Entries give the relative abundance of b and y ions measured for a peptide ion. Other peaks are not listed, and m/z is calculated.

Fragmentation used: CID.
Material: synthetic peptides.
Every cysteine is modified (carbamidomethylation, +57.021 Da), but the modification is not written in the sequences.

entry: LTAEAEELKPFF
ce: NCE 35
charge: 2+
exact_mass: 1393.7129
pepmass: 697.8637
masses: [313.155, 410.207, 415.219, 486.256, 493.264, 538.302, 541.790, 555.279, 590.798, 615.298, 641.322, 651.386, 744.341, 780.429, 857.425, 909.472, 980.509, 985.520, 1082.573, 1109.551, 1180.589, 1229.641]
heights: [8, 86, 8, 10, 2, 73, 5, 3, 10, 75, 14, 24, 19, 15, 76, 24, 19, 100, 3, 5, 14, 14]
ion: ["y2+", "y3+", "b4+", "b5+", "b9++", "y4+", "b10++", "y9++", "y10++", "b6+", "y11++", "y5+", "b7+", "y6+", "b8+", "y7+", "y8+", "b9+", "b10+", "y9+", "y10+", "b11+"]

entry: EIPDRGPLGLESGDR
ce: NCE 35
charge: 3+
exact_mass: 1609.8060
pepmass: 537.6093
masses: [243.134, 282.125, 338.667, 347.167, 367.177, 434.199, 468.251, 472.246, 500.757, 524.793, 563.242, 578.807, 589.314, 632.830, 636.321, 676.326, 684.847, 733.348]
heights: [12, 1, 4, 16, 9, 31, 10, 3, 3, 4, 37, 3, 3, 1, 4, 9, 100, 13]
ion: ["b2+", "y5++", "y6++", "y3+", "y7++", "y4+", "b9++", "y9++", "y10++", "b10++", "y5+", "y11++", "b11++", "b12++", "y12++", "y6+", "y13++", "y7+"]

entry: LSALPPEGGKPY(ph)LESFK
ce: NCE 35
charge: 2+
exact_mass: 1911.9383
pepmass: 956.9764
masses: [381.213, 667.805, 708.393, 716.331, 765.414, 821.400, 856.918, 883.924, 900.434, 963.422, 1148.539, 1205.560, 1431.656, 1528.708, 1532.740]
heights: [1, 1, 2, 14, 100, 6, 5, 1, 1, 3, 4, 5, 5, 11, 2]
ion: ["y3+", "y11++", "b7+", "y12++", "b8+", "y14++", "y15++", "b16++", "y16++", "y7+", "y9+", "y10+", "y12+", "y13+", "b14+"]

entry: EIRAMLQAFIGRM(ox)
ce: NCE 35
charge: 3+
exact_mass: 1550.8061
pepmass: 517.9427
masses: [320.168, 355.686, 379.176, 419.716, 421.731, 457.250, 476.258, 492.260, 530.784, 587.326, 615.837, 639.328, 693.887, 710.365, 714.397, 913.492]
heights: [17, 17, 83, 17, 50, 58, 17, 75, 58, 100, 8, 50, 33, 33, 50, 17]
ion: ["y5++", "y6++", "y3+", "y7++", "b7++", "b8++", "y8++", "y4+", "b9++", "b10++", "b11++", "y5+", "b12++", "y6+", "b6+", "b8+"]

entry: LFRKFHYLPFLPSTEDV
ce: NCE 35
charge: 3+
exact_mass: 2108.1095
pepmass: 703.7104
masses: [233.113, 415.245, 496.777, 553.319, 647.288, 675.380, 692.424, 731.922, 760.372, 780.448, 823.964, 874.488, 939.009, 996.523, 998.520, 1004.494]
heights: [3, 1, 1, 9, 22, 11, 3, 100, 3, 4, 10, 10, 48, 33, 1, 4]
ion: ["y2+", "b6++", "b7++", "b8++", "y6+", "b10++", "b5+", "b11++", "y7+", "b12++", "b13++", "b14++", "b15++", "b16++", "y16++", "y9+"]

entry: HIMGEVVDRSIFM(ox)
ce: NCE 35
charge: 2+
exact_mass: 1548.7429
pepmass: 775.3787
masses: [251.150, 313.122, 382.191, 426.206, 439.212, 513.238, 519.263, 562.779, 568.255, 619.322, 667.323, 669.339, 692.856, 706.849, 766.392, 784.366, 881.419, 883.434, 982.503, 1037.520, 1111.545, 1124.552, 1168.567, 1237.636, 1299.607, 1384.704, 1412.691]
heights: [19, 12, 4, 6, 2, 3, 1, 4, 10, 14, 16, 18, 45, 1, 21, 10, 15, 23, 19, 5, 5, 4, 31, 27, 100, 7, 7]
ion: ["b2+", "y2+", "b3+", "y3+", "b4+", "y4+", "b9++", "b10++", "b5+", "b11++", "b6+", "y5+", "b12++", "y12++", "b7+", "y6+", "b8+", "y7+", "y8+", "b9+", "y9+", "b10+", "y10+", "b11+", "y11+", "b12+", "y12+"]

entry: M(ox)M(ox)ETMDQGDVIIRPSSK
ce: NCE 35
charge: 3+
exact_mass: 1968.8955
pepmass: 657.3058
masses: [287.669, 295.078, 321.177, 344.211, 400.753, 418.230, 424.121, 450.287, 507.801, 525.168, 536.311, 574.331, 600.341, 687.415, 723.375, 771.236, 773.898, 776.844, 800.499, 838.420, 868.886, 899.567, 912.402, 956.316, 1071.616, 1170.411, 1199.674, 1283.495]
heights: [2, 13, 1, 8, 9, 14, 5, 22, 5, 12, 18, 17, 54, 25, 34, 14, 100, 7, 23, 94, 3, 10, 13, 2, 18, 3, 2, 1]
ion: ["y5++", "b2+", "y3+", "y6++", "y7++", "y4+", "b3+", "y8++", "y9++", "b4+", "y10++", "y5+", "y11++", "y6+", "y13++", "b6+", "y14++", "b13++", "y7+", "y15++", "b15++", "y8+", "b16++", "b8+", "y10+", "b10+", "y11+", "b11+"]

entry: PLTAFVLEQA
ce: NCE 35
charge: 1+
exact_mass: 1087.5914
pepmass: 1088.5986
masses: [312.192, 383.229, 530.297, 559.309, 629.366, 706.377, 742.450, 777.414, 871.492, 878.462, 999.551]
heights: [2, 2, 13, 2, 32, 5, 30, 1, 64, 3, 100]
ion: ["b3+", "b4+", "b5+", "y5+", "b6+", "y6+", "b7+", "y7+", "b8+", "y8+", "b9+"]

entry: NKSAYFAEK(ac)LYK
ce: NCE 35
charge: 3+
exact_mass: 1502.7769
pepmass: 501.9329
masses: [147.113, 165.592, 201.111, 243.145, 297.186, 310.176, 330.177, 356.177, 361.708, 391.695, 397.226, 401.214, 423.260, 456.217, 470.761, 541.269, 552.292, 564.278, 587.811, 593.366, 597.811, 631.327, 679.343, 695.374, 711.346, 722.408, 782.383, 793.445, 940.514, 1194.615]
heights: [11, 1, 2, 7, 4, 71, 1, 23, 8, 41, 37, 11, 18, 19, 32, 26, 2, 37, 5, 17, 100, 6, 84, 7, 27, 45, 7, 38, 3, 4]
ion: ["y1+", "b3++", "b4++", "b2+", "y4++", "y2+", "b3+", "b6++", "y5++", "b7++", "y6++", "b4+", "y3+", "b8++", "y7++", "b9++", "y8++", "b5+", "y9++", "y4+", "b10++", "y10++", "b11++", "y11++", "b6+", "y5+", "b7+", "y6+", "y7+", "b10+"]

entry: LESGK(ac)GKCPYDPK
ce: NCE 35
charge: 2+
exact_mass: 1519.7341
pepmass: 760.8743
masses: [244.166, 557.293, 596.295, 619.309, 639.811, 704.332, 742.409, 779.339, 902.440, 907.434, 964.456, 1162.556, 1277.583, 1278.615]
heights: [21, 2, 2, 4, 14, 1, 14, 4, 4, 1, 6, 2, 100, 16]
ion: ["y2+", "b5+", "y10++", "y5+", "y11++", "y12++", "b7+", "y6+", "b8+", "y7+", "y8+", "b10+", "b11+", "y11+"]